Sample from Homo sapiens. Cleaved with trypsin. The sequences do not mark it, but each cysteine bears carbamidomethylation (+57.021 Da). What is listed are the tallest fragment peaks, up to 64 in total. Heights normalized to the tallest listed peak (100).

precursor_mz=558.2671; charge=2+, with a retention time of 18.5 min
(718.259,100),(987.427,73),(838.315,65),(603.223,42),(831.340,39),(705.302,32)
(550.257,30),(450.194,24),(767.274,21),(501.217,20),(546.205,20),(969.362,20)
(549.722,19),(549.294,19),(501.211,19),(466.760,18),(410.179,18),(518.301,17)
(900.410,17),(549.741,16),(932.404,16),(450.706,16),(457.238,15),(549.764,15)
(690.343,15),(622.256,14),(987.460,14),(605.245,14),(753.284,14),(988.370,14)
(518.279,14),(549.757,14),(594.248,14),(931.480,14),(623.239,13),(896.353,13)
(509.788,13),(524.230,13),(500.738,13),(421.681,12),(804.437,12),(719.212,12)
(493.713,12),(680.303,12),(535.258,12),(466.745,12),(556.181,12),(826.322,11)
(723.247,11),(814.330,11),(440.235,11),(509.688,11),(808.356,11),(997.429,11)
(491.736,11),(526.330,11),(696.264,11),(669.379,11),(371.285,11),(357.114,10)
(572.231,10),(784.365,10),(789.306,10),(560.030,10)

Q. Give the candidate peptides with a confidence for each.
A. KGVLDGY[Phospho]GAR, 99%

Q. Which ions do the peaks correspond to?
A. [(546.205, "y4"), (603.223, "y5"), (718.259, "y6"), (831.340, "y7"), (987.427, "y9"), (549.757, "p-NH3^2")]

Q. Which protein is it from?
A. Transcriptional repressor NF-X1 (NFX1, Q12986), residues 225 to 234.